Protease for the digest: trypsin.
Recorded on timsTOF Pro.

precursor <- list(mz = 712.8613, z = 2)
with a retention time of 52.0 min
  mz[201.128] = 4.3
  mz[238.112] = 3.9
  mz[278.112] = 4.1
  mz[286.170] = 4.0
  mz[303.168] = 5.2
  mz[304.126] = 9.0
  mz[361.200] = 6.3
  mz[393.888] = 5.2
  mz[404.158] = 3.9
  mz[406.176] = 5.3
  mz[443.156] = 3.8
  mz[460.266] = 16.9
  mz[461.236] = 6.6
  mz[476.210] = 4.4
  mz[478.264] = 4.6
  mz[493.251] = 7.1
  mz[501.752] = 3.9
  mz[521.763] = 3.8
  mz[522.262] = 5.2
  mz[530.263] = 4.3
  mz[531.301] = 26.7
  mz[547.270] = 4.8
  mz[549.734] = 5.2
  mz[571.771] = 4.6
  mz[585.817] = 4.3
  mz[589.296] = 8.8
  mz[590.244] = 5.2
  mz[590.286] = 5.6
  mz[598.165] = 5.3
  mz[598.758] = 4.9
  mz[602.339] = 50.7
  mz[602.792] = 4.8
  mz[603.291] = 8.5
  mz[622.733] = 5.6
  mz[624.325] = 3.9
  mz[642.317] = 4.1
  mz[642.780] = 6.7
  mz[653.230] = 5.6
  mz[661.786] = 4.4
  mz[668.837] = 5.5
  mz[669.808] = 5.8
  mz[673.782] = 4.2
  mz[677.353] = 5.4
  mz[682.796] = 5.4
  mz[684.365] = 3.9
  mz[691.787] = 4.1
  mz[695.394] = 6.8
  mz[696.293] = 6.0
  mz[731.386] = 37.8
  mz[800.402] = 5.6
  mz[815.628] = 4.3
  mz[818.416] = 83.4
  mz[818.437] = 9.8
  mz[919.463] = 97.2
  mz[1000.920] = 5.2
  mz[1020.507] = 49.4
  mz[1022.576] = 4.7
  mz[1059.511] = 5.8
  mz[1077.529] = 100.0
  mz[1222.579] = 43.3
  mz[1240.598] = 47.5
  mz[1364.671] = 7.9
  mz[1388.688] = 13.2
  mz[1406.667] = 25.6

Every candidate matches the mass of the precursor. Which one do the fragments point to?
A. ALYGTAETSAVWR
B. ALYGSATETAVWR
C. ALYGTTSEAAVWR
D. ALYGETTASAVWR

The answer is C.

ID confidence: 99%
Fragment ions: 361.200 is y2 | 460.266 is y3 | 531.301 is y4 | 602.339 is y5 | 731.386 is y6 | 818.416 is y7 | 919.463 is y8 | 1020.507 is y9 | 1077.529 is y10 | 1240.598 is y11 | 677.353 is y12 2+ | 800.402 is y7-H2O | 501.752 is y9-H2O 2+ | 1059.511 is y10-H2O | 530.263 is y10-H2O 2+ | 1222.579 is y11-H2O | 668.837 is y12-NH3 2+ | 589.296 is b6-H2O